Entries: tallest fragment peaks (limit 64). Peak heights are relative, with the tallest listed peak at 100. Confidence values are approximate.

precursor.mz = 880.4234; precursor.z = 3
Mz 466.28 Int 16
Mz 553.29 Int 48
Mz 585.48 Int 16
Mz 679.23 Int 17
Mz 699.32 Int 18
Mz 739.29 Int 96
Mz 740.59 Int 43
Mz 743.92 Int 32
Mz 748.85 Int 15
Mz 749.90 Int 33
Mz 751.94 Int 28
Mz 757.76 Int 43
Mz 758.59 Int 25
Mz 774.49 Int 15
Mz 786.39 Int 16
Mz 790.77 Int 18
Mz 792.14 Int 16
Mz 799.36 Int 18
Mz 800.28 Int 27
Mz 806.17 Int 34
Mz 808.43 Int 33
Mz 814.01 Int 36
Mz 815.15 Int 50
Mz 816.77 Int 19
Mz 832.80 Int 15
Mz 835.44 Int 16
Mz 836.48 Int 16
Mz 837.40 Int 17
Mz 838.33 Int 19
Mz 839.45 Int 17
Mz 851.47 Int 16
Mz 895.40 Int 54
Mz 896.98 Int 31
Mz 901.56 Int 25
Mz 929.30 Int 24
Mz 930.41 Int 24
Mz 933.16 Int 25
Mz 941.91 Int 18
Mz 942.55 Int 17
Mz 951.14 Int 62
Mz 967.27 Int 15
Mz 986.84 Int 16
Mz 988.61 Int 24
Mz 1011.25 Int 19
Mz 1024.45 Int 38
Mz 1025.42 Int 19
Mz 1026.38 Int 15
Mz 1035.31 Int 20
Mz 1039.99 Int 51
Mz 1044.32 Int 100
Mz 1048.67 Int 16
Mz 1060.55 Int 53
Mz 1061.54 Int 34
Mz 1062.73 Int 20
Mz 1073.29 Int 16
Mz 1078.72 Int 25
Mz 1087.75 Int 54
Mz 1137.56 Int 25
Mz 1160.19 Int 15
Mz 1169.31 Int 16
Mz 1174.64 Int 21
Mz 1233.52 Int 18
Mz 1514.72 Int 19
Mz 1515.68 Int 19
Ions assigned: y3 466.28, y4 553.29, y5 739.29, b13++ 751.94, b14-H2O++ 799.36, b14++ 808.43, y6 838.33, y7 895.40, b16++ 901.56, b17-H2O++ 941.91, b17++ 951.14, y8 1024.45, y8 iso1 1025.42, b18++ 1044.32, b19-H2O++ 1078.72, b19++ 1087.75, y9 1137.56, b20-H2O++ 1160.19, b20++ 1169.31, b21++ or y10-NH3 1233.52
Call: DDC(+57.02)INRLTTQDGLLEGVWSYQR - near certain, 99%
Molecular formula: C112H175N33O39S | Calculated monoisotopic mass: 2638.2446 Da | Precursor mass error: +1.4 ppm | Explained intensity: 41% | Protein match: Small ribosomal subunit protein eS21 (rps21, P05764) | Protein positions: 66-87

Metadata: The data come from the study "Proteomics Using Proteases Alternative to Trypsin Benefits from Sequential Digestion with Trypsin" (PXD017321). Source organism: Schizosaccharomyces pombe OY26. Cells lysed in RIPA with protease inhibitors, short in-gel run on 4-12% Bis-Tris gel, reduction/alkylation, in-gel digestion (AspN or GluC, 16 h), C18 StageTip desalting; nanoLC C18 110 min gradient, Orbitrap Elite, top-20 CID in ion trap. The sample: strain: oy26; material: whole cell lysate; extract: in-gel digest with AspN. Enzyme used for proteolysis: Asp-N. Instrument = LTQ Orbitrap Elite; fragmentation = CID. Low-resolution MS/MS; allow 0.5 m/z on fragment masses.